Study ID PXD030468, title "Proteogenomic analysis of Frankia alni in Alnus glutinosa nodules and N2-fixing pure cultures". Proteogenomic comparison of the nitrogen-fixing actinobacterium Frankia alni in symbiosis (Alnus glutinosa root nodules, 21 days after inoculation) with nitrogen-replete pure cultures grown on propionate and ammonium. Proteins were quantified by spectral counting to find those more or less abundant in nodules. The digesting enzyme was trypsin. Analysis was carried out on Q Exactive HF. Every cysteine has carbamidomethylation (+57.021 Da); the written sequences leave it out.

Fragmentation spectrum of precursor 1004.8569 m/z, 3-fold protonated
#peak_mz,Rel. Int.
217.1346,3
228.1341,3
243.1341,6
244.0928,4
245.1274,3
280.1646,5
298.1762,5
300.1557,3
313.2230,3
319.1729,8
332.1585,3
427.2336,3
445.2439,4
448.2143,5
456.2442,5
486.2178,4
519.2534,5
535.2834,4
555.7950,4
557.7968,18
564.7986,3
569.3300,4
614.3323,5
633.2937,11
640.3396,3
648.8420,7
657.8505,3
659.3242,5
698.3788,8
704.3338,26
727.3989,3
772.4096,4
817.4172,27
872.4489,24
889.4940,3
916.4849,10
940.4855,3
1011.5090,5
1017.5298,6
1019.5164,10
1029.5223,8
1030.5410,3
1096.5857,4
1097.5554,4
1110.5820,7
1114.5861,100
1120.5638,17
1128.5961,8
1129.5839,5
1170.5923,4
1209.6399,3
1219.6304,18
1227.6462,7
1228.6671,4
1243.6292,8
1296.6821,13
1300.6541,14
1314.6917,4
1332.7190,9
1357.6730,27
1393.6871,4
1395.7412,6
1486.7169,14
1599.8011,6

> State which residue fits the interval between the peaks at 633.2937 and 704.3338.
The spacing of 71.0401 matches alanine (A), whose residue mass is 71.0371.

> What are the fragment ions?
319.1729 (y3+), 448.2143 (y4+), 519.2534 (y5+), 633.2937 (y6+), 704.3338 (y7+), 817.4172 (y8+), 916.4849 (y9+), 1017.5298 (y10+), 1114.5861 (y11+), 557.7968 (y11++), 1243.6292 (y12+), 1300.6541 (y13+), 1357.6730 (y14+), 1486.7169 (y15+), 1599.8011 (y16+), 228.1341 (b3+), 456.2442 (b5+), 569.3300 (b6+), 727.3989 (b8+), 1029.5223 (b11+), 1128.5961 (b12+), 1314.6917 (b14+), 245.1274 (y2-NH3+), 1096.5857 (y11-H2O+), 1097.5554 (y11-NH3+), 1011.5090 (b11-H2O+), 1110.5820 (b12-H2O+), 1209.6399 (b13-H2O+), 1296.6821 (b14-H2O+), 1395.7412 (b15-H2O+), 243.1341 (int. LE), 244.0928 (int. EGG), 280.1646 (int. PTV-H2O), 298.1762 (int. PTV), 300.1557 (int. LEG)

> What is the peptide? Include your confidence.
AVGIDLGTTNSVVSVLEGGEPTVIANAEGSR
Certainty: 0.99

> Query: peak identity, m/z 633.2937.
m/z 633.2937 is assigned as y6+, that is, the last 6 residues (NAEGSR), charge 1+.

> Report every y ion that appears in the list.
y3, y4, y5, y6, y7, y8, y9, y10, y11, y12, y13, y14, y15 and y16.